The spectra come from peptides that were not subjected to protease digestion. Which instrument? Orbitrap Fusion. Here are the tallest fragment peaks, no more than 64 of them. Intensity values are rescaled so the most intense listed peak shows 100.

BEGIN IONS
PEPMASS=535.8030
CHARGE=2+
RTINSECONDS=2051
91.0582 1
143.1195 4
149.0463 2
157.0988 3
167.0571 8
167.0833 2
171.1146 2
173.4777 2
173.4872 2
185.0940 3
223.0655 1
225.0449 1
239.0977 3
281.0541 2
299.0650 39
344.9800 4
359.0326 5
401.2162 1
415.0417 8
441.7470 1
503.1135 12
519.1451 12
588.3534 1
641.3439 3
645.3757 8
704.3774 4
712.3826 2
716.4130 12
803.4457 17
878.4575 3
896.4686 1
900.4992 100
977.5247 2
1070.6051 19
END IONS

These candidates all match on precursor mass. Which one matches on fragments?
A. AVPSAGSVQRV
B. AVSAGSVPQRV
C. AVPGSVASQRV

A: AVPSAGSVQRV. Number of matched b and y ions: 6 for A, 2 for B and 3 for C.

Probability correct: 99%
Annotated peaks:
- y5, 588.3534
- y6, 645.3757
- y7, 716.4130
- y8, 803.4457
- y9, 900.4992
- b2, 171.1146
- y9-18(2+), 441.7470
- a2, 143.1195
- parent, 1070.6051
- internal PS-28, 157.0988
- internal PS-18, 167.0833
- internal PS, 185.0940